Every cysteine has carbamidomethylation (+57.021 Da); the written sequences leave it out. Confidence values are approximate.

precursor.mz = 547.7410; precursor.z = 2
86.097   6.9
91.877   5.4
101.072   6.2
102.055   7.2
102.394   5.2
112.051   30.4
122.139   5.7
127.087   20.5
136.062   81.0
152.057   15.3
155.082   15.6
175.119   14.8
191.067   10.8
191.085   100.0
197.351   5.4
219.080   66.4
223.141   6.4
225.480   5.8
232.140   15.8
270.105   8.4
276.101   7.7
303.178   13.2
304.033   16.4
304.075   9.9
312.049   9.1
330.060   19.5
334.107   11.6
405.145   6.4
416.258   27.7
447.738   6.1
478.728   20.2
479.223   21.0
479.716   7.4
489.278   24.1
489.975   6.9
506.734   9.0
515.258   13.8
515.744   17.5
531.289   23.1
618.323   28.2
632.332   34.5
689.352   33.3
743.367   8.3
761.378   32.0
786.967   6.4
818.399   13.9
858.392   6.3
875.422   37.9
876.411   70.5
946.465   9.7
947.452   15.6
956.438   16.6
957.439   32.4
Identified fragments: 175.119 y1 +R, 232.140 y2 +G, 303.178 y3 +A, 416.258 y4 +L, 531.289 y5 +D, 632.332 y6 +T, 761.378 y7 +E, 876.411 y8 +D, 947.452 y9 +A, 219.080 b2 +M(+15.99)A, 334.107 b3 +D, 743.367 y7-H2O, 858.392 y8-H2O, 155.082 b2-CH4SO, 191.085 a2, 515.744 precursor-CH4SO^2+, 86.097 L/I immonium, 102.055 E immonium
Candidates, best first:
  M(+15.99)ADETDLAGR [very strong, 99%]
Modified residues: oxidation on M1; Formula: C42H71N13O19S; Calculated monoisotopic mass: 1093.4710 Da; Share of listed intensity explained: 46%; Bond coverage: 9 of 9; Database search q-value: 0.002; Source protein: Ribosomal protein RPS28 (RPS28, A0A125YJ28); Position in protein: 80-89; Protein's organism: Toxoplasma gondii; Observed mass: 1093.467 Da; Specificity: one end was not made by the enzyme; Residues the ladder does not order: none

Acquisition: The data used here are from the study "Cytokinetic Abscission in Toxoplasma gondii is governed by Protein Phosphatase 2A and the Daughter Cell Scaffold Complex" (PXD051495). Biological source: Toxoplasma gondii. Proteins were subjected to digestion with trypsin. MS/MS acquired on Q Exactive HF.